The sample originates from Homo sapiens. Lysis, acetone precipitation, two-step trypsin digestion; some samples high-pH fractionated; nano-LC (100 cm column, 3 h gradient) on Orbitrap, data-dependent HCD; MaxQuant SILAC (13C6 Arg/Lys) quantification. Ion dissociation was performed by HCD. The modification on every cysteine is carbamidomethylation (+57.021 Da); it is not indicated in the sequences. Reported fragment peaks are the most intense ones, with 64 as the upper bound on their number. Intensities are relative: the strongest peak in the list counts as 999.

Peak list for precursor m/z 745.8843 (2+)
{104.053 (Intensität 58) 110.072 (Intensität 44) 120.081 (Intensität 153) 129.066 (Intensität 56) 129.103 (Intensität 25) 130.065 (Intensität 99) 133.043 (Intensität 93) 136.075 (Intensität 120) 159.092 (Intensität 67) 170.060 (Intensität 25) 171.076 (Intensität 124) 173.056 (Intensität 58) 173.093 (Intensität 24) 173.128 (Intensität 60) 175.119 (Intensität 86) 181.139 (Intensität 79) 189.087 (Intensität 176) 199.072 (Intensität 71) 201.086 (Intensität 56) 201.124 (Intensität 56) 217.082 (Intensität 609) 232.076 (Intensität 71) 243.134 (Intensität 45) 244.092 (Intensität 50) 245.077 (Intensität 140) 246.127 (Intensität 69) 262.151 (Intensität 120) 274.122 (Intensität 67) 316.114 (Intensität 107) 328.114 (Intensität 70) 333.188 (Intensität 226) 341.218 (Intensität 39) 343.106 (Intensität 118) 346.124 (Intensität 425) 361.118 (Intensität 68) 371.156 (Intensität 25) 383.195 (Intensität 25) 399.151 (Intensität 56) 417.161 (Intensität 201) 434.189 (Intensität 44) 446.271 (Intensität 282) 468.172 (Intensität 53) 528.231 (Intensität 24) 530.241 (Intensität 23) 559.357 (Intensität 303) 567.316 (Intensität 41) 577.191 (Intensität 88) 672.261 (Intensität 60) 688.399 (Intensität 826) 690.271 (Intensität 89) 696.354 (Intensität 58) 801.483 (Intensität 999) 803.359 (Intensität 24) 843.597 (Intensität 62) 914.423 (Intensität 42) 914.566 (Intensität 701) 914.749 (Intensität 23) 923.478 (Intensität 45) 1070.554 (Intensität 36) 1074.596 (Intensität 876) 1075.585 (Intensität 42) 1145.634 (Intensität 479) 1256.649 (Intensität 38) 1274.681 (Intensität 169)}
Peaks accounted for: 175.119: y1, 262.151: y2, 333.188: y3, 446.271: y4, 559.357: y5, 688.399: y6, 801.483: y7, 914.566: y8, 1074.596: y9, 1145.634: y10, 1274.681: y11, 217.082: b2, 346.124: b3, 417.161: b4, 577.191: b5, 690.271: b6, 803.359: b7, 199.072: b2-18, 328.114: b3-18, 399.151: b4-18, 672.261: b6-18, 189.087: a2, 173.093: int(EA-28), 201.086: int(EA), 232.076: int(AC), 243.134: int(IE), 245.077: int(DE), 246.127: int(CL-28), 274.122: int(CL), 316.114: int(DEA), 343.106: int(EAC-18), 361.118: int(EAC), 133.043: C(cam) immonium
Sequence: TDEACLIEILASR [99%]
Mods: only the fixed ones | Formula: C62H107N17O23S | Cleavages seen: 11 of 12 | Protein: Annexin A11 (ANXA11, P50995) | Taxon: Homo sapiens | Precursor neutral mass: 1489.754 Da